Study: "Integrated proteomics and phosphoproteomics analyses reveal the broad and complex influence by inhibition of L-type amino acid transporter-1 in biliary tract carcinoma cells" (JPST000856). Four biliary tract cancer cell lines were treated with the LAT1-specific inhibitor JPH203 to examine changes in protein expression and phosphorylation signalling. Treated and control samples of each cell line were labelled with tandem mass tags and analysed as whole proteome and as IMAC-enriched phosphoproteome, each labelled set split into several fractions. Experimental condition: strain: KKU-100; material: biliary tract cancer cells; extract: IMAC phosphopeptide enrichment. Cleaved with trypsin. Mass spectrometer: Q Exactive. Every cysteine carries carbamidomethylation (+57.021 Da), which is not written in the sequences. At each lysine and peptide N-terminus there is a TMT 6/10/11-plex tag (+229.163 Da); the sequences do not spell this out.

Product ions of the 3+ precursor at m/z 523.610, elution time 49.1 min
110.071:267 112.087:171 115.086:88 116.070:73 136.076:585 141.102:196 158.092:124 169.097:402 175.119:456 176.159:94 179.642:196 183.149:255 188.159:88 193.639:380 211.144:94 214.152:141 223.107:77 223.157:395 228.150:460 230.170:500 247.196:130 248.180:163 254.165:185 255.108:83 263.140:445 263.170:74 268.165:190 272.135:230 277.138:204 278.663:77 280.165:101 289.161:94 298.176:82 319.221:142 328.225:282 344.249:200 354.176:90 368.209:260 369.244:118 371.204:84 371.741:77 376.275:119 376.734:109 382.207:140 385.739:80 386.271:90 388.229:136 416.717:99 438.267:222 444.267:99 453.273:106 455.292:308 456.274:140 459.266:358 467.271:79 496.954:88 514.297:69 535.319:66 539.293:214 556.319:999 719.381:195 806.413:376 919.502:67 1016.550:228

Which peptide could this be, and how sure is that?
1. RS(ph)PLSYPAVNR | confident

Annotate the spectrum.
R-NH3 immonium	112.087
Y immonium	136.076
internal PA-CO	141.102
y1-NH3	158.092
internal PA	169.097
y1	175.119
internal PL-CO	183.149
b1++	193.639
internal PL	211.144
b2-H3PO4++	228.150
intact tag	230.170
internal PAV	268.165
y2-NH3	272.135
b2++	277.138
y5++	278.663
internal PLS-H2O	280.165
y2	289.161
internal PLS	298.176
y3-NH3	371.204
b5-H3PO4++	376.734
b4++	382.207
b1	386.271
y3	388.229
b5-H2O++	416.717
b2-H3PO4	455.292
y4	459.266
y5-NH3	539.293
y5	556.319
y6	719.381
y7	806.413
y8	919.502
y9	1016.550